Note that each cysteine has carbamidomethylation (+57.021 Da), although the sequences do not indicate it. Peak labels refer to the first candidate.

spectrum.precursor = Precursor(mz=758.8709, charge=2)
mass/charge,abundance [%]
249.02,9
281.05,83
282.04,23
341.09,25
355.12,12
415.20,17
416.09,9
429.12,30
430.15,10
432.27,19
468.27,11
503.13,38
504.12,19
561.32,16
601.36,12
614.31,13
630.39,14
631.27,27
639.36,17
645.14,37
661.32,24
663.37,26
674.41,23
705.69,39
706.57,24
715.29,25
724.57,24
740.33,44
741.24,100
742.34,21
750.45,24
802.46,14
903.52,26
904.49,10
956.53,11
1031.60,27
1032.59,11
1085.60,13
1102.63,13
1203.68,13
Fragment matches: b4 at 415.20; y3 at 432.27; b5-H2O at 468.27; y4 at 561.32; b6 at 614.31; y5 at 674.41; b7 at 715.29; y6 at 802.46; y7 at 903.52; y7 13C at 904.49; b9 at 956.53; y8 at 1031.60; y8 13C at 1032.59; b10 at 1085.60; y9 at 1102.63; y10 at 1203.68
Top hit: GQQTAQTQLEQQ[Deamidated]R, probability 0.55; GQQTAQTQLEQ[Deamidated]QR, probability 0.45
Same sequence; the site is what is uncertain.
Species: Saccharomyces cerevisiae | Precursor neutral mass: 1515.727 Da

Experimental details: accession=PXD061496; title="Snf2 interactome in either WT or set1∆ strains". The sample was obtained from Saccharomyces cerevisiae. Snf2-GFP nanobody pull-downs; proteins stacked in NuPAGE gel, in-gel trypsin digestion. Recorded for this sample: material: Snf2-GFP affinity purification; extract: GFP nanobody pull-down, in-gel trypsin digest. Digestion: trypsin. Analysis was carried out on Orbitrap Fusion. The fragment scans are low resolution (about ±0.5 m/z).